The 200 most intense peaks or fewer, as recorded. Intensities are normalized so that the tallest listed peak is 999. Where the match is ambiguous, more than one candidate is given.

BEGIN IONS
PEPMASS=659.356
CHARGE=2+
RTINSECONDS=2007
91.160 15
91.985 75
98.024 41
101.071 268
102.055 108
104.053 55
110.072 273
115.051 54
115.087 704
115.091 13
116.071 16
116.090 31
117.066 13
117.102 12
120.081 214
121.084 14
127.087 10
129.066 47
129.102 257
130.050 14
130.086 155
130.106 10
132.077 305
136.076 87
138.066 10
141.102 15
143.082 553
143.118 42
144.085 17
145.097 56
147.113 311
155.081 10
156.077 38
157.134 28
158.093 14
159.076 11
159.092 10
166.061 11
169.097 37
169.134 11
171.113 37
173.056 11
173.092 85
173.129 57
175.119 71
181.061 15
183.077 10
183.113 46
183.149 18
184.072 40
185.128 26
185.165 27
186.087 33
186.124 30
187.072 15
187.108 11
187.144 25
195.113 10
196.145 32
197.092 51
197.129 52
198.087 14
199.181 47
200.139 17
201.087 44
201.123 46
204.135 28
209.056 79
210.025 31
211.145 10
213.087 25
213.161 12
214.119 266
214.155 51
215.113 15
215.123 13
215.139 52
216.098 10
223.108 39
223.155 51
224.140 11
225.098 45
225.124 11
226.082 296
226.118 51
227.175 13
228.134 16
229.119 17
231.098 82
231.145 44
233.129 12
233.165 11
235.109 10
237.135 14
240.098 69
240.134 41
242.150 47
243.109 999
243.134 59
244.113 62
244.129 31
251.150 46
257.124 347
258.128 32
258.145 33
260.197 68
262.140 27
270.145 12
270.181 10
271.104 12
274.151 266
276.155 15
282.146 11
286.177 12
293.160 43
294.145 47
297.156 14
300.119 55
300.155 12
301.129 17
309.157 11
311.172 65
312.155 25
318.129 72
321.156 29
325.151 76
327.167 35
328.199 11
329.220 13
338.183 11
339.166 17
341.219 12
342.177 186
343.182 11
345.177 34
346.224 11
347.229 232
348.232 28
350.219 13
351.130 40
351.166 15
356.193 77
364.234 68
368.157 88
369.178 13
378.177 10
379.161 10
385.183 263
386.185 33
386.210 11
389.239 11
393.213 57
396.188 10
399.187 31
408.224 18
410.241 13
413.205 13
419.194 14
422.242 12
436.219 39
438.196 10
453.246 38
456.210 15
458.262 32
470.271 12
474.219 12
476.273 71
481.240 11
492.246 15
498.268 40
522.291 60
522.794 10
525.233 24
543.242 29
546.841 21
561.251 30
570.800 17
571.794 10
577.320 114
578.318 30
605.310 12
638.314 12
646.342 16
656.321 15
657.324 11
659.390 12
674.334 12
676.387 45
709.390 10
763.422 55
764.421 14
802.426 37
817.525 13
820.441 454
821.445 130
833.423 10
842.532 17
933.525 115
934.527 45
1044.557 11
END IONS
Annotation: y1 +K = 147.113 | y2 +I = 260.197 | y3 +S = 347.229 | y4 +E = 476.273 | y5 +T = 577.320 | y6 +V = 676.387 | y7 +S = 763.422 | y8 +G = 820.441 | y9 +I = 933.525 | b1 +[Carbamyl]-V = 143.082 | b2 +N = 257.124 | b3 +Q = 385.183 | b4 +I = 498.268 | y1-18 = 129.102 | y1-17 = 130.086 | y3-18 = 329.220 | y4-18 = 458.262 | y8-18 = 802.426 | y10-17 = 1044.557 | y10-18^2+ = 522.291 | b2-17 = 240.098 | b3-17 = 368.157 | b4-17 = 481.240 | a1 = 115.087 | a4 = 470.271 | int(GSV-18) = 226.118 | int(IGS-18) = 240.134 | int(GSV) = 244.129 | int(IGS) = 258.145 | int(TES-18) = 300.119 | int(TES) = 318.129 | int(GSVT) = 345.177 | int(NQI) = 356.193 | Q immonium = 101.071 | E immonium = 102.055 | a1 isotope = 116.090 | y1-18 isotope = 130.106 | b1 isotope = 144.085 | b2 isotope = 258.128 | y3 isotope = 348.232 | b3 isotope = 386.185 | y10-18^2+ isotope = 522.794 | y5 isotope = 578.318 | y7 isotope = 764.421 | y8 isotope = 821.445 | y9 isotope = 934.527
Peptide: [Carbamyl]-VNQIGSVTESIK (confidence 85%)
Modifications: carbamylation on the N-terminus | Formula: C55H96N16O21 | Calculated mass: 1316.6936 Da | Intensity explained: 44% | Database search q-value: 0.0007 | Precursor neutral mass: 1316.697 Da | Residues the ladder does not order: none

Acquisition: The protease here was trypsin. The peptide ions were fragmented by HCD; the mass spectrometer was Q Exactive.